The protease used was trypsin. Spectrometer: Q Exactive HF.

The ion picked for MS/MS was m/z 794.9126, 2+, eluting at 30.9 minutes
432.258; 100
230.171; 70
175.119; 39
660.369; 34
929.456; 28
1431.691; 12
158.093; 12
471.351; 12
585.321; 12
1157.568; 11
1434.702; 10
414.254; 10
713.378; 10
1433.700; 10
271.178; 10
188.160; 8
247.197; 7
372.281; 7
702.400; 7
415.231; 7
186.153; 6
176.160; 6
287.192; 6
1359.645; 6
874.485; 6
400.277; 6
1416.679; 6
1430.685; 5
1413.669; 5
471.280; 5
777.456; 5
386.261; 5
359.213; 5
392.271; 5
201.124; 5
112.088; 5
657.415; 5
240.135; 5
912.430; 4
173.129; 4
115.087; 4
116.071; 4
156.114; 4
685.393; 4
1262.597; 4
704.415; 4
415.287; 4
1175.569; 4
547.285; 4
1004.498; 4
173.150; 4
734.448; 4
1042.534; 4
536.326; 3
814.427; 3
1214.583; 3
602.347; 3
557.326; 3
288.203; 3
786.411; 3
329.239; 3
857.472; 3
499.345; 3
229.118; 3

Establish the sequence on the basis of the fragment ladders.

The precursor is at m/z 794.9126, its charge is 2+, and its neutral mass is 1587.811 Da.

y series, C-terminal residue first, counted from water plus a proton (19.018):
y1 175.119: +156.101 = R
y2 288.203: +113.084 = L/I
y4 432.258: +144.055 = a mass that would fit G + S
y5 547.285: +115.027 = D
y6 660.369: +113.084 = L/I
y ion 1004.498: +344.129 = an unresolved gap
y ion 1175.569: +171.071 = a mass that would fit G + N
y ion 1262.597: +87.028 = S
Gap between the last y ion and the whole peptide (MH+): 326.22 = P with the terminal +229.16

Beginning at a proton (1.007), read the b ions from the N-terminus:
b2 414.254: +413.247 = a mass that would fit P + S, after taking off the terminal +229.16
b3 471.280: +57.026 = G
b4 585.321: +114.041 = N
b5 713.378: +128.057 = Q
b6 814.427: +101.049 = T
b7 929.456: +115.029 = D
b8 1042.534: +113.078 = L/I
b9 1157.568: +115.034 = D
b10 1214.583: +57.015 = G
(MH+ - H2O) less the final b ion: 356.22 = an unresolved gap

The complement of y 288.203 lies 87.04 from b 1214.583: S

It matches [+229.1629]-PSGNQTDLDGSLR, which is 1587.806 Da by calculation. The steps do not tell L from I, so the letters chosen there are not shown by the ladders.

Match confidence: very high
Ion assignments: 112.09 Imm-R-17, 158.09 y(1)-17, 173.13 int. SL-28, 175.12 y(1), 201.12 int. SL, 229.12 int. DL, 230.17 cleaved tag, 271.18 y(2)-17, 288.20 y(2), 386.26 a(2), 414.25 b(2), 415.23 y(4)-17, 432.26 y(4), 471.28 b(3), 547.29 y(5), 557.33 a(4), 585.32 b(4), 660.37 y(6), 713.38 b(5), 814.43 b(6), 912.43 b(7)-17, 929.46 b(7), 1004.50 y(9), 1042.53 b(8), 1157.57 b(9), 1175.57 y(11), 1214.58 b(10), 1262.60 y(12)